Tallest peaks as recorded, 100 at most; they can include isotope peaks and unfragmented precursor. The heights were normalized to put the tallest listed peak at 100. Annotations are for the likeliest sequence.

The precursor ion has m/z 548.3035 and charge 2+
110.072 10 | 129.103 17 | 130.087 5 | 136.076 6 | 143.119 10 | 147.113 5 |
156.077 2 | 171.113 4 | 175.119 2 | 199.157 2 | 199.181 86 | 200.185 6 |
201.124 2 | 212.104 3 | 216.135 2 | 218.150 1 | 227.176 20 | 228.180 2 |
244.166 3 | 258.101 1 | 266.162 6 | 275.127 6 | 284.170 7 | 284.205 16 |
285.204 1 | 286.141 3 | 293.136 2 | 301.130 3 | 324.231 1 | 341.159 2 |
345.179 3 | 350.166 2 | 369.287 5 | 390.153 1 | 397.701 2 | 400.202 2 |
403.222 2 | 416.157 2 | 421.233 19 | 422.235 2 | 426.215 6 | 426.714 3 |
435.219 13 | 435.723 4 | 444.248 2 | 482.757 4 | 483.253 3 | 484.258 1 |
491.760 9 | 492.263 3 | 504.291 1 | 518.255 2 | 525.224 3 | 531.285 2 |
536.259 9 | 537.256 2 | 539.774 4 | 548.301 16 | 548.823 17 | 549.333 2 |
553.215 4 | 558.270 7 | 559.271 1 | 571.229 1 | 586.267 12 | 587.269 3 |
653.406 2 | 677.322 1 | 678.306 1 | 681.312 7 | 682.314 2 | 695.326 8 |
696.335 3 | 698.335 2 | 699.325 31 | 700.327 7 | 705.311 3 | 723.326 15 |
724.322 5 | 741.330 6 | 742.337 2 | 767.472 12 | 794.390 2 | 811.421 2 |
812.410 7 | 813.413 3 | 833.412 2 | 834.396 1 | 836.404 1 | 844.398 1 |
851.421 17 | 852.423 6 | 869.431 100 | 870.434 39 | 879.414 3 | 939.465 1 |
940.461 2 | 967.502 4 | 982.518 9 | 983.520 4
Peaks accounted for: 147.113 y1, 284.170 y2, 421.233 y3, 536.259 y4, 699.325 y5, 350.166 y5(2+), 812.410 y6, 869.431 y7, 435.219 y7(2+), 982.518 y8, 491.760 y8(2+), 227.176 b2, 129.103 y1-18, 130.087 y1-17, 266.162 y2-18, 403.222 y3-18, 518.255 y4-18, 681.312 y5-18, 341.159 y5-18(2+), 397.701 y6-18(2+), 851.421 y7-18, 426.215 y7-18(2+), 482.757 y8-18(2+), 199.181 a2, 548.301 precursor(2+), 143.119 int. IG-28, 171.113 int. IG, 275.127 int. HH, 390.153 int. DHH, 416.157 int. YDH, 553.215 int. YDHH, 110.072 imm. H, 136.076 imm. Y, 200.185 a2 iso1, 228.180 b2 iso1, 422.235 y3 iso1, 426.714 y7-18(2+) iso1, 435.723 y7(2+) iso1, 492.263 y8(2+) iso1, 682.314 y5-18 iso1, 700.327 y5 iso1, 813.413 y6 iso1, 852.423 y7-18 iso1, 870.434 y7 iso1, 983.520 y8 iso1
Best hit: LIGIYDHHK
Probability correct: 99%
PTMs: none
Matched intensity: 73%
Bonds covered: 8 of 8
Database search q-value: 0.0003
From protein: inorganic diphosphatase (C3Y92_11915, A0A4P6HRG7)
Termini: one end was not made by the enzyme
Residues the ladder does not order: none

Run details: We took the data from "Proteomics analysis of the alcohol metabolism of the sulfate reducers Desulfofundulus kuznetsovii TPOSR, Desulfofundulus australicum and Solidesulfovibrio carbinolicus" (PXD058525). Label-free proteomics of sulfate-reducing bacteria grown on different alcohols as electron donors, with lactate as a non-alcohol control, to identify the alcohol dehydrogenases and aldehyde oxidoreductases used. Desulfofundulus kuznetsovii TPOSR was grown on methanol, ethanol, propanediols, butanol, pentanol and heptanol, with and without cobalt and vitamin B12. Desulfofundulus australicum and Solidesulfovibrio carbinolicus were grown on methanol, ethanol and lactate, in biological triplicates. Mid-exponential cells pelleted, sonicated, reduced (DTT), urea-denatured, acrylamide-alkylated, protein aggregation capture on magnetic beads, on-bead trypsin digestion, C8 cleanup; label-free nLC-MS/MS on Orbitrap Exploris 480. The sample: material: cells; genotype: wild type; treatment: electron donor: methanol; dose: 20 mM; medium: sulfate basal medium with cobalt and vitamin B12; time: mid-exponential phase. For digestion, trypsin was used. Acquisition: HCD on Orbitrap Exploris 480.